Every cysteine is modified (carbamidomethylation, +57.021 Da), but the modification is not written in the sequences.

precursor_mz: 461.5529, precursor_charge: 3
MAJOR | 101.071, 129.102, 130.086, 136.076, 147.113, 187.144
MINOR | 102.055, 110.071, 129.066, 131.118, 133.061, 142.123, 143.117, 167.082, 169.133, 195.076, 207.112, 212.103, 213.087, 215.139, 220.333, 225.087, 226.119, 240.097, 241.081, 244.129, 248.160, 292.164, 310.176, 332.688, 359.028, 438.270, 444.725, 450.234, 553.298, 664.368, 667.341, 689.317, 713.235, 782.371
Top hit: TLQEEDNDKYK
Match probability: 99%
Formula: C58H91N15O24
Calculated mass: 1381.6361 Da
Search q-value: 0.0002
Source protein: 60S ribosomal protein L5, putative (PF3D7_1424100, Q8ILL3)
Protein positions: 209-219
Protein's organism: Plasmodium falciparum
Neutral mass: 1381.637 Da
Peak annotations:
101.071 imm. Q
102.055 imm. E
129.102 y1-H2O
130.086 y1-NH3
136.076 imm. Y
147.113 y1
187.144 a2
215.139 b2
244.129 internal DK
292.164 y2-H2O
310.176 y2
438.270 y3
553.298 y4
667.341 y5
782.371 y6

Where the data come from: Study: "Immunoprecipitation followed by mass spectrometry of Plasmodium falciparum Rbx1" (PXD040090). Sample species: Plasmodium falciparum 3D7. Interaction partners of the Plasmodium falciparum RING-box protein Rbx1 were identified by Myc-Trap immunoprecipitation from parasites episomally expressing myc-tagged PfRbx1. Wild type D10 parasites processed the same way served as the control, with three experiments each. Sample conditions: genotype: episomal PfRbx1-myc expression; treatment: Myc-Trap immunoprecipitation; extract: anti-Myc immunoprecipitate eluate. Proteins were cut into peptides with trypsin. The mass spectrometer used was Q Exactive HF, with HCD as the fragmentation method.